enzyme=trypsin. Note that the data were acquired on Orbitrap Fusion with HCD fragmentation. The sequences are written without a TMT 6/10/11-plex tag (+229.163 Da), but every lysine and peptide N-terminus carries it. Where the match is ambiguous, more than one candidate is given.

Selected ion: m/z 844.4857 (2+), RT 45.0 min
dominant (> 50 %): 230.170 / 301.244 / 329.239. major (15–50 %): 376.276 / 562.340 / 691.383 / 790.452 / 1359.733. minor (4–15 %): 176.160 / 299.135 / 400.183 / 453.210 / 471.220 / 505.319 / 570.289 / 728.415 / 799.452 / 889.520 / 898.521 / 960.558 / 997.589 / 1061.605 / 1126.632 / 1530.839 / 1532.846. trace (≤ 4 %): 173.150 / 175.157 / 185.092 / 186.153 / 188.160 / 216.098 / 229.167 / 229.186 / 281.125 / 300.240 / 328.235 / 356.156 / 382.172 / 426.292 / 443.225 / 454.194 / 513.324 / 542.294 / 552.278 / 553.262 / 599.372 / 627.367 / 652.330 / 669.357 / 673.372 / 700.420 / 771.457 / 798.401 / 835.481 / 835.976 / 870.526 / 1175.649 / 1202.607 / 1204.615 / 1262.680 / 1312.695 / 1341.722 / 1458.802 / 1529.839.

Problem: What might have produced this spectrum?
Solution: VPSNTAVVEGEK
Match confidence: 99%

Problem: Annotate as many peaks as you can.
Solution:
ion	m/z
PS internal	185.092
NT internal	216.098
cleaved tag	230.170
PSN-H2O internal	281.125
PSN internal	299.135
a1	301.244
b1	329.239
y1	376.276
PSNT internal	400.183
b2	426.292
PSNTA internal	471.220
y2	505.319
b3	513.324
y3	562.340
PSNTAV internal	570.289
a4	599.372
b4	627.367
y4-H2O	673.372
y4	691.383
a5	700.420
b5	728.415
a6	771.457
y5	790.452
b6	799.452
p-H2O++	835.481
p-NH3++	835.976
a7	870.526
y6	889.520
b7	898.521
y7	960.558
b8	997.589
y8	1061.605
b9	1126.632
y9	1175.649
y10	1262.680
b11	1312.695
y11-H2O	1341.722
y11	1359.733

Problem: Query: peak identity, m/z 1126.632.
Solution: At m/z 1126.632: b9, corresponding to the first 9 residues (VPSNTAVVE), charge 1+.

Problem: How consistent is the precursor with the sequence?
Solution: Against the calculated m/z of 844.4852, the error is +0.6 ppm.

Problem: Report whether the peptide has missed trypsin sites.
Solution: Count: 0.

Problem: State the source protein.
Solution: Basigin, isoform G (Bsg, Q7KTJ7), residues 499 to 510.